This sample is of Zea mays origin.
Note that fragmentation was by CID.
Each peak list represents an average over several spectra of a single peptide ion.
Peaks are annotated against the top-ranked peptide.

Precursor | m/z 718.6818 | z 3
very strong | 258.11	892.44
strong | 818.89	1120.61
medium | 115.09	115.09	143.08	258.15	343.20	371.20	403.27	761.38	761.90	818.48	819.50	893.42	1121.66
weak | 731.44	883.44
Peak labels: 115.09: a2, 143.08: b2, 258.11: b3, 258.15: y2-17, 343.20: a4, 371.20: b4, 403.27: y3, 731.44: y6, 761.38: y14(2+), 818.48: y7, 818.89: y15(2+), 883.44: y16-18(2+), 892.44: y16(2+), 1120.61: y10
Best match: AADLFDSEGQSSQSNTIKQK
ID confidence: 90%
Matched intensity: 89%